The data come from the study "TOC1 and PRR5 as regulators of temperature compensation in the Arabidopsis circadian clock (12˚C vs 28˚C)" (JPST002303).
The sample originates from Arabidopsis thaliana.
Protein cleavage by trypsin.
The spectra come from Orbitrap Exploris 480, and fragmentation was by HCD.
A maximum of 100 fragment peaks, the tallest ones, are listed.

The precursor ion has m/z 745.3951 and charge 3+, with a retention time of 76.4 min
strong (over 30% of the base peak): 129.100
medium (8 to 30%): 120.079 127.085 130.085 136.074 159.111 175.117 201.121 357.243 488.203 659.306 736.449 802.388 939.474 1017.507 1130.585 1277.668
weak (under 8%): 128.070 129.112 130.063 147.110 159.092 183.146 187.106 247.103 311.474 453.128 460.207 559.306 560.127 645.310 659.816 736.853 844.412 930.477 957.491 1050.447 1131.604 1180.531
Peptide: DLKPENFLFLSKDENSPLK (very likely, 90%)
Modified residues: none; Calculated monoisotopic mass: 2233.1630 Da; Intensity explained: 59%; Order not shown by the fragments: D1-F7, D13-S16, P17-L18
Fragment matches:
y1-H2O: 129.100
immonium F: 120.079
b16 2+: 939.474
y9: 1017.507
a2: 201.121
y11: 1277.668
y10: 1130.585
y3: 357.243
y1-NH3: 130.085
y7: 802.388
y8: 930.477
b7: 844.412
b8: 957.491
y1: 147.110